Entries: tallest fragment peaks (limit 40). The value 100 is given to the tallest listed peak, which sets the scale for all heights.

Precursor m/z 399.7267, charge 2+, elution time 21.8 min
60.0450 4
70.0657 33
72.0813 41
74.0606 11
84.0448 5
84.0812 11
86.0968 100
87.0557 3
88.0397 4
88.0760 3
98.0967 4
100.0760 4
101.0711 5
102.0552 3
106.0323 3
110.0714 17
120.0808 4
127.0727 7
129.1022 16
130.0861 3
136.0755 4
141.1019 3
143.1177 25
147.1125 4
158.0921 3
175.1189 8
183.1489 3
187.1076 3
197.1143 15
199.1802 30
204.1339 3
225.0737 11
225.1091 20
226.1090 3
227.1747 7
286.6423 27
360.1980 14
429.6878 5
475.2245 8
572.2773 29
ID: ILPDQGR
Probability: 90%
Other candidates: n/a
Modified residues: none
Elemental formula: C34H59N11O11
Calculated mass: 797.4396 Da
Explained intensity: 54%
Cleavages seen: 4 of 6
Neutral mass: 797.439 Da
Cleavage: one end was not made by the enzyme
Residues the ladder does not order: Q5-G6
Assigned peaks: 70.0657 [imm. P], 84.0448 [imm. Q-NH3], 86.0968 [imm. L/I], 88.0397 [imm. D], 101.0711 [imm. Q], 158.0921 [y1-NH3], 175.1189 [y1], 199.1802 [a2], 227.1747 [b2], 286.6423 [y5^2+], 360.1980 [y3], 475.2245 [y4], 572.2773 [y5]

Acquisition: Conditions of this sample: material: liver. Enzymatic digestion was performed using trypsin. Ion dissociation was performed by HCD.